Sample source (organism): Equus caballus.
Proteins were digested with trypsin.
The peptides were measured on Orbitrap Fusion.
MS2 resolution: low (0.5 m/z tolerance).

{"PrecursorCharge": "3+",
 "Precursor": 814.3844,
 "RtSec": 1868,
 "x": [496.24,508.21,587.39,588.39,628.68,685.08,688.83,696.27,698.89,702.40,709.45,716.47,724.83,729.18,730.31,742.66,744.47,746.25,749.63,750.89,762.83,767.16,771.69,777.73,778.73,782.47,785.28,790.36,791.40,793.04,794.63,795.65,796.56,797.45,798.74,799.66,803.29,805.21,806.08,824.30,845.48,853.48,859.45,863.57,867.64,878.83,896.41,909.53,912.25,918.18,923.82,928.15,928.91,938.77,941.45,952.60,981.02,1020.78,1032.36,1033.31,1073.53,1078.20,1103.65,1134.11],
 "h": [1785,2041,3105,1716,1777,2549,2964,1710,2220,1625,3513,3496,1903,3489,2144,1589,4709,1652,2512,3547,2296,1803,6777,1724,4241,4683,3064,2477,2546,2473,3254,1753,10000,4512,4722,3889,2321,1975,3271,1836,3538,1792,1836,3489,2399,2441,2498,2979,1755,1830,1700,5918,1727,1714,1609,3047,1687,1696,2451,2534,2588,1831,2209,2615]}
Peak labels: 587.39 is y5, 716.47 is y6 +E, 845.48 is y7 +E, 1073.53 is y9 +EV, 771.69 is y19^3+, 709.45 is b5, 685.08 is b11^2+, 749.63 is b12^2+ +E, 798.74 is b13^2+ +V, 863.57 is b14^2+ +E, 928.15 is b15^2+ +E, 1020.78 is b17^2+ +GQ, 1134.11 is b19^2+ +NL
Hits:
  EFRFEPSSQM[Oxidation]IEVEEGQNLR: 99%
PTMs: oxidation on M10; Theoretical neutral mass: 2440.1329 Da; Mass error: -0.6 ppm; Share of listed intensity explained: 26%; From protein: Prealbumin-like fold domain-containing protein (LOC100053583, A0A3Q2HBL8); Position in protein: 977-996; Species: Equus caballus; Neutral mass: 2440.131 Da; Residues whose order the peaks leave open: F2-E5, P6-I11, G16-Q17, N18-L19